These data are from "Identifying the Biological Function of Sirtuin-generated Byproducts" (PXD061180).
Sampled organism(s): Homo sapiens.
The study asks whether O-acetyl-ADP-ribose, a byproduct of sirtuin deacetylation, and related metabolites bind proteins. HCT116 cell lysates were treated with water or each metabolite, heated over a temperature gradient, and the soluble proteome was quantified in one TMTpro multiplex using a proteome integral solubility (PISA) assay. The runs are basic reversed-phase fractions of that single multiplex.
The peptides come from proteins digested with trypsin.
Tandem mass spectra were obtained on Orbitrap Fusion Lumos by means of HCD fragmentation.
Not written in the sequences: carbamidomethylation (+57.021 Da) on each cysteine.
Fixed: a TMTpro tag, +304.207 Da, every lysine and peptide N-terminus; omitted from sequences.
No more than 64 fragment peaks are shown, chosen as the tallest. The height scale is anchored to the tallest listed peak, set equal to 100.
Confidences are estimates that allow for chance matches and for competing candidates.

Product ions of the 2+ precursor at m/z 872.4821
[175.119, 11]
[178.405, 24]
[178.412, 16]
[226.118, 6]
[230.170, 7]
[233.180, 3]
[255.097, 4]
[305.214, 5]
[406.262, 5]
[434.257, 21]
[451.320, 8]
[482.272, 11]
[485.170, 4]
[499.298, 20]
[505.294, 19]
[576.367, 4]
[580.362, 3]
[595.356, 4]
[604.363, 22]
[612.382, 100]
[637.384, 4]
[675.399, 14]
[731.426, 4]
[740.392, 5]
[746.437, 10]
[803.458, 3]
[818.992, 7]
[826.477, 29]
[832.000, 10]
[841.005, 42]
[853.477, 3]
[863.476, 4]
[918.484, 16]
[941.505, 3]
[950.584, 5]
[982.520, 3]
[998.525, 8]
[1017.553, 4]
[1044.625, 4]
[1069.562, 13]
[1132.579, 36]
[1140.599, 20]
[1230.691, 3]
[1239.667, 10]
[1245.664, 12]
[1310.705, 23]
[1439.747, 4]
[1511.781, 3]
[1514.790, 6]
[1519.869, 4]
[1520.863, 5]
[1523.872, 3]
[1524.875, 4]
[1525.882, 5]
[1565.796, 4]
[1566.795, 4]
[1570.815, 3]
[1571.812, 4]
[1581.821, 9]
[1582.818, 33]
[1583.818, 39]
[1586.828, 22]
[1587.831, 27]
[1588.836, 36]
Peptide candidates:
1. EAVAAGDVDLPQVR [very high, 99%]
Modified residues: only the fixed ones; Elemental formula: C69[13C]7H127N19[15N]2O25; Theoretical neutral mass: 1742.9488 Da; Matched intensity: 54%; Bonds covered: 11 of 13; Protein match: Carbohydrate deacetylase (YDJC, A8MPS7); Species: Homo sapiens; Residues the ladder does not order: P11-V13
Peaks accounted for:
  175.119 y1
  226.118 int. PQ
  305.214 intact tag
  406.262 a1
  434.257 b1
  482.272 y4-NH3
  499.298 y4
  505.294 b2
  576.367 a3
  595.356 y5-NH3
  604.363 b3
  612.382 y5
  675.399 b4
  746.437 b5
  803.458 b6
  826.477 y7
  863.476 precursor-H2O 2+
  918.484 b7
  941.505 y8
  998.525 y9
  1017.553 b8
  1069.562 y10
  1132.579 b9
  1140.599 y11
  1239.667 y12
  1245.664 b10
  1310.705 y13